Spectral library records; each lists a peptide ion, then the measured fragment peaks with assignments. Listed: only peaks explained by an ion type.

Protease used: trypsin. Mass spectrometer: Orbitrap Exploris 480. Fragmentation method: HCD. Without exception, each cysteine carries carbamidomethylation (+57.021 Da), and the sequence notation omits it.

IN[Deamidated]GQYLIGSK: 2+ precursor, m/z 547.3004
129.102|0.731 y1-18
130.086|0.147 y1-17
136.075|1.000 imm(Y)
143.118|0.259 internal-IG-28
147.112|0.322 y1
158.092|0.099 internal-GQ-28
171.112|0.202 internal-IG
186.087|0.095 internal-GQ
201.123|0.392 a2
229.118|0.261 b2
234.145|0.084 y2
291.166|0.285 y3
301.114|0.093 internal-N[Deamidated]GQ
349.150|0.087 internal-GQY
404.249|0.237 y4
464.173|0.099 internal-N[Deamidated]GQY
517.334|0.084 y5
577.258|0.111 b5
680.395|0.173 y6
865.474|0.246 y8
980.501|0.404 y9
Estimated probability: 99%